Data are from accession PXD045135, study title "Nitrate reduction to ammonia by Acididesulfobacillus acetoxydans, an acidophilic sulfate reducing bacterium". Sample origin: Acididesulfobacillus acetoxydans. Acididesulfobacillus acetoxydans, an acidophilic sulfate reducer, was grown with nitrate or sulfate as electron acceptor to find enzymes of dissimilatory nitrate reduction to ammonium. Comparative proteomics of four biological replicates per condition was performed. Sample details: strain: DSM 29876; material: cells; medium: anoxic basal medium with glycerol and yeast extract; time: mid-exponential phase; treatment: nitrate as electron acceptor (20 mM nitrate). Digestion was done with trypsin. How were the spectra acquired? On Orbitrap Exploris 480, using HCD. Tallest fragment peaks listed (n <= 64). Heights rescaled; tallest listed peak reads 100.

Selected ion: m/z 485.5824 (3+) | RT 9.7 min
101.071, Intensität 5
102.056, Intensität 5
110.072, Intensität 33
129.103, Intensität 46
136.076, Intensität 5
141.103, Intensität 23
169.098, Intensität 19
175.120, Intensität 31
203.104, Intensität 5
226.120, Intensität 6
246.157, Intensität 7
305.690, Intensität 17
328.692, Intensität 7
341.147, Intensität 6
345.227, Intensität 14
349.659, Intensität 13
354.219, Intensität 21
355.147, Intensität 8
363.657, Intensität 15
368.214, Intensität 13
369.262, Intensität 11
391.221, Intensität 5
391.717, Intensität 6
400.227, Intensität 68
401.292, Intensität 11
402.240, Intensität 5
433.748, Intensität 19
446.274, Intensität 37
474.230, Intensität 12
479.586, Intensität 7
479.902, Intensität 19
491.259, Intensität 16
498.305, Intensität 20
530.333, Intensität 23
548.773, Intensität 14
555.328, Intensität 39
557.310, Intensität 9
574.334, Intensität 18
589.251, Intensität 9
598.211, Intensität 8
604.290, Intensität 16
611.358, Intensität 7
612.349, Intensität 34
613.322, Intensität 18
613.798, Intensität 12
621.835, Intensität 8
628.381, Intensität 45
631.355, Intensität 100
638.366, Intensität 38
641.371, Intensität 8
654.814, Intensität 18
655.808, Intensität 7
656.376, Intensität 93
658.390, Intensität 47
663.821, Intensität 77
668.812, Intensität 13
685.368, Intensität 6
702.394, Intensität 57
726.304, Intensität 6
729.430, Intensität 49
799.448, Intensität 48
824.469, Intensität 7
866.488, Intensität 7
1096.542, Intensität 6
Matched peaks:
175.120 y1 +R
401.292 y3 +LL
530.333 y4 +E
658.390 y5 +Q
729.430 y6 +A
866.488 y7 +H
433.748 y7²⁺
491.259 y8²⁺ +D
1096.542 y9 +D
548.773 y9²⁺
663.821 y11²⁺ +TE
589.251 b5
726.304 b6 +H
363.657 b6²⁺
641.371 y5-NH3
604.290 y10-H2O²⁺
654.814 y11-H2O²⁺
355.147 b6-NH3²⁺
479.902 parent-NH3³⁺
101.071 imm. Q
102.056 imm. E
110.072 imm. H
Top hit: KTEDDHAQELLR - 0.99
Mods: none
Elemental formula: C60H99N19O23
Share of listed intensity explained: 32%
Bonds covered: 9 of 11
Protein: Pyridoxamine 5'-phosphate oxidase (DEACI_1155, A0A8S0WWX2)
Protein positions: 11-22
Organism: Acididesulfobacillus acetoxydans
Measured neutral mass: 1453.725 Da
Order not shown by the fragments: T2-E3
Probably mixed in: RVLEGTPAGQTVAR (3+), giving y2 246.157, y3 345.227, b3 369.262, y4 446.274, b4 498.305, b5 555.328, y5 574.334, y6 631.355, b6 656.376, y7 702.394, y8 799.448, b8 824.469